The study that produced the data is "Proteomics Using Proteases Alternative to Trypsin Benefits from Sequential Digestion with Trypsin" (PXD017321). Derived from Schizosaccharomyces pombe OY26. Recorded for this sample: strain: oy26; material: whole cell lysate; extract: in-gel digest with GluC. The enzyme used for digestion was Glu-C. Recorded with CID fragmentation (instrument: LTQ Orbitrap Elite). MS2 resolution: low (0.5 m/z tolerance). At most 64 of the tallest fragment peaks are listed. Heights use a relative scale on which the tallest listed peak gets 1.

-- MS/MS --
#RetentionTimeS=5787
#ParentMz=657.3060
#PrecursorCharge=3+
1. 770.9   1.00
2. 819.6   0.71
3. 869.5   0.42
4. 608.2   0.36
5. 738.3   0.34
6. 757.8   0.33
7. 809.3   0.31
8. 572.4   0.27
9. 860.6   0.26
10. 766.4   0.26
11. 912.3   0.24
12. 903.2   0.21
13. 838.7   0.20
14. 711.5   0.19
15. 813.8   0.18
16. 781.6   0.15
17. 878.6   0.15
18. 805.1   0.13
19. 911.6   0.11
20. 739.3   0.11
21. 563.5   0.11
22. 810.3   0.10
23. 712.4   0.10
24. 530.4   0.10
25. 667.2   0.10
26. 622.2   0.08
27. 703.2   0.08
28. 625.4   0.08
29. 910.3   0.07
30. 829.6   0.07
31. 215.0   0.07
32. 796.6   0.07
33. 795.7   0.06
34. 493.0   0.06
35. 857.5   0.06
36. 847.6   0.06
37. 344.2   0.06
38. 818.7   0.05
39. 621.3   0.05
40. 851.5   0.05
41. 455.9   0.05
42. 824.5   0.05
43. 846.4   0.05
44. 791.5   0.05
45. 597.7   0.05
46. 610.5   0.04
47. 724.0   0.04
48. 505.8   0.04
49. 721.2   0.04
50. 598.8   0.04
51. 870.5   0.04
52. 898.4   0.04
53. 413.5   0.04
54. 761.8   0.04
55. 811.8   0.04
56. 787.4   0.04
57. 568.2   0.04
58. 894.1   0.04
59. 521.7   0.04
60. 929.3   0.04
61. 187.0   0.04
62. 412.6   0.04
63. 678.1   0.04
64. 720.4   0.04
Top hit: TIEWLDSNTTAAKDEFE [near certain]
Modifications: none; Formula: C86H128N20O33; Monoisotopic mass: 1968.8953 Da; Share of listed intensity explained: 37%; Cleavages seen: 9 of 16; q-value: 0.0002; Source protein: Probable heat shock protein ssa2 (ssa2, O59855); Organism: Schizosaccharomyces pombe; Order not fixed by the main ion series: T1-I2, W4-S7, N8-T9, K13-E15
Fragment annotation: a2 at 187.0 | b2 at 215.0 | b3 at 344.2 | b4 or b9^2 at 530.4 | y10^2 at 563.5 | b10-H2O^2 at 572.4 | b5-H2O at 625.4 | y5 at 667.2 | y6-H2O at 720.4 | y6 at 738.3 | y6 isotope at 739.3 | y14-H2O^2 at 805.1 | y7 at 809.3 | y7 isotope at 810.3 | y14^2 at 813.8 | b15^2 at 838.7 | y15-H2O^2 at 869.5 | y15^2 at 878.6 | y8 at 910.3 | b16^2 at 912.3